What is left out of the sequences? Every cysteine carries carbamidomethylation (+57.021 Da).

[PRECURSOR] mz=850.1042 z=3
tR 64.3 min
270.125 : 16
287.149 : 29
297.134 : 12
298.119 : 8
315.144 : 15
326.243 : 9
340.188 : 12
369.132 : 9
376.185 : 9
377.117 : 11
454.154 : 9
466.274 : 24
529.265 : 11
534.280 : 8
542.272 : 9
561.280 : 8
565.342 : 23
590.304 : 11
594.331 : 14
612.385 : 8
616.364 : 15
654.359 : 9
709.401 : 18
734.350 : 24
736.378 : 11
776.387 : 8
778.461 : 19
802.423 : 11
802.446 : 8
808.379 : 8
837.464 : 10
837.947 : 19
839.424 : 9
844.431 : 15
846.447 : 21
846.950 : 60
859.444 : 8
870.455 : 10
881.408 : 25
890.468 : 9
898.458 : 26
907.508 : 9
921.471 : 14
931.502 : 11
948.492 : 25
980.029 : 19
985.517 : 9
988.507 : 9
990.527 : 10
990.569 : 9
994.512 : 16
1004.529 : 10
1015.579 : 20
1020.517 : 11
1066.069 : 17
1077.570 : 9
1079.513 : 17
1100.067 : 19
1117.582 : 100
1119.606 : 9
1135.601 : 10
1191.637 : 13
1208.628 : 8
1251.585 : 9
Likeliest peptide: QWPELVGSLLNNMTQQGSPAHLK
Est. probability: 90%
Modified residues: none
Formula: C112H178N32O34S
Share of listed intensity explained: 33%
Cleavages seen: 6 of 22
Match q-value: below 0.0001
Neutral mass: 2547.291 Da
Residues whose order the peaks leave open: Q1-W2, P3-E4, L5-V6, G7-Q15, G17-S18, P19-K23
Fragment matches:
y5+	565.342
y7+	709.401
y8+	837.464
y17++	898.458
y19++	1004.529
y21++	1117.582
b2+	315.144
y9-NH3+	948.492
y11-H2O++	590.304
b2-H2O+	297.134
b2-NH3+	298.119
b6-NH3+	736.378
a2+	287.149
parent-NH3+++	844.431
int. PEL	340.188

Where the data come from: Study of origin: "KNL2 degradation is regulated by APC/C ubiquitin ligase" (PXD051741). The biological material was derived from Arabidopsis thaliana. Experimental condition: extract: IgG bead affinity purification, in-gel tryptic digest. The protease here was trypsin. Mass spectrometer used: maXis.